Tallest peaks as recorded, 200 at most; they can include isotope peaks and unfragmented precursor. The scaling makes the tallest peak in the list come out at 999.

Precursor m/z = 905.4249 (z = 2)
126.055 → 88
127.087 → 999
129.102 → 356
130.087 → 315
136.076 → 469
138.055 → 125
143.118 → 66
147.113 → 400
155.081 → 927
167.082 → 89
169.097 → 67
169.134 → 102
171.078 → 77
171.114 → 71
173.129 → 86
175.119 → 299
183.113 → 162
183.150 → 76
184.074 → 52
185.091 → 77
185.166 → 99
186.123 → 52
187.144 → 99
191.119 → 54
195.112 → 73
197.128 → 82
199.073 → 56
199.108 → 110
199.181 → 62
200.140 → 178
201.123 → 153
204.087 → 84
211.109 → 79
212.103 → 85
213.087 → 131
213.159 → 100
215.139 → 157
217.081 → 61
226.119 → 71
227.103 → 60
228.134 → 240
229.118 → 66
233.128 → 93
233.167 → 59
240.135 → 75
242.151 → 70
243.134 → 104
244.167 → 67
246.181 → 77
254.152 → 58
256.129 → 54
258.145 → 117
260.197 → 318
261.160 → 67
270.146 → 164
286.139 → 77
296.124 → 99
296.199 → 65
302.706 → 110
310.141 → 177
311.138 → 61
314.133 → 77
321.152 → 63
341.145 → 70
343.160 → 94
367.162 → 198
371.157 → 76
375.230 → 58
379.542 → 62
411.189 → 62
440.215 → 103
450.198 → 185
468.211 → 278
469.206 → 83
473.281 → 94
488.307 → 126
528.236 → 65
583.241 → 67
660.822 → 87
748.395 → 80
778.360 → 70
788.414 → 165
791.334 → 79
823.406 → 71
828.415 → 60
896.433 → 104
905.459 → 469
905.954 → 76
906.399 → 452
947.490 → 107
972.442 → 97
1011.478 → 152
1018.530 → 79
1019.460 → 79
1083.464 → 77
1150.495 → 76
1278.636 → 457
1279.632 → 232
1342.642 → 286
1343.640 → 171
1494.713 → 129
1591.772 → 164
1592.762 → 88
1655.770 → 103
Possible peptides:
  GPPDTPYAGGM(+15.99)FDLDIK: firm, 99%
Monoisotopic mass: 1808.8291 Da; Error: +3.4 ppm; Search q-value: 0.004; Source protein: UBC core domain-containing protein (ubc-20, Q9TZ69); Position in protein: 45-61; Neutral mass: 1808.835 Da; Order not fixed by the main ion series: G1-P2, P3-D4, P6-A8, G9-D13
Marked peaks:
| m/z | ion |
|---|---|
| 147.113 | y1 |
| 260.197 | y2 |
| 375.230 | y3 |
| 488.307 | y4 |
| 1011.478 | y9 |
| 1342.642 | y12 |
| 1655.770 | y15 |
| 155.081 | b2 |
| 367.162 | b4 |
| 468.211 | b5 |
| 129.102 | y1-H2O |
| 130.087 | y1-NH3 |
| 947.490 | y9-CH4SO |
| 1278.636 | y12-CH4SO |
| 1494.713 | y14-CH4SO |
| 1591.772 | y15-CH4SO |
| 450.198 | b5-H2O |
| 127.087 | a2 |
| 440.215 | a5 |
| 896.433 | precursor-H2O(2+) |
| 296.124 | PDT-H2O internal |
| 310.141 | PPD internal |
| 314.133 | PDT internal |
| 411.189 | PPDT internal |
| 136.076 | Imm-Y |
| 1279.632 | y12-CH4SO isotope |
| 1343.640 | y12 isotope |

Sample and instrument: The study covers Caenorhabditis elegans and Homo sapiens. Proteolysis was carried out with trypsin. Peptides were fragmented with HCD and the spectra were recorded on Q Exactive HF.